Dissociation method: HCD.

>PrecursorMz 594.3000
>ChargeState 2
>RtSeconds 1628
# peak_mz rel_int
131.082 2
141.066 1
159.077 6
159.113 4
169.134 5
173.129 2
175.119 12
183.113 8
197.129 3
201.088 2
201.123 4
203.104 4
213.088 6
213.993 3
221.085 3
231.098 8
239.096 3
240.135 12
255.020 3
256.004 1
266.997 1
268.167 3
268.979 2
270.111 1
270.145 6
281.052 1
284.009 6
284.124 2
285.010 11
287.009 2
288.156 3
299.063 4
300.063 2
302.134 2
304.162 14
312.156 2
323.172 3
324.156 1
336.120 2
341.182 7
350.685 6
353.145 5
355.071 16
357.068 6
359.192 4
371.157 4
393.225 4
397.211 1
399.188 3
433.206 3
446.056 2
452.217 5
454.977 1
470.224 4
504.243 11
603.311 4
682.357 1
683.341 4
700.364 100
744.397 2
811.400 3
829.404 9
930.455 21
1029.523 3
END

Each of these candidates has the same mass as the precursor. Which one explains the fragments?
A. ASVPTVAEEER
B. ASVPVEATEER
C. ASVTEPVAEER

(C)
b and y ions with a match: 6 for A, 6 for B and 12 for C.

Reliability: 99%
Assignments: 700.364 = y6, 930.455 = y8, 304.162 = y2, 240.135 = b3-H2O, 175.119 = y1, 504.243 = y4, 829.404 = y7, 231.098 = internal TE, 183.113 = internal VT-H2O, 341.182 = b4-H2O, 350.685 = y6 2+, 270.145 = internal SVT-H2O, 159.077 = b2, 213.088 = internal TE-H2O, 169.134 = internal PV-CO, 683.341 = y6-NH3, 201.123 = internal VT, 603.311 = y5, 203.104 = internal TE-CO, 359.192 = b4, 470.224 = b5-H2O, 197.129 = internal PV, 811.400 = y7-H2O, 288.156 = internal SVT, 433.206 = y3, 1029.523 = y9, 268.167 = internal PVA, 131.082 = a2, 173.129 = internal VT-CO, 201.088 = internal AE, 682.357 = y6-H2O, 141.066 = b2-H2O, 397.211 = internal EPVA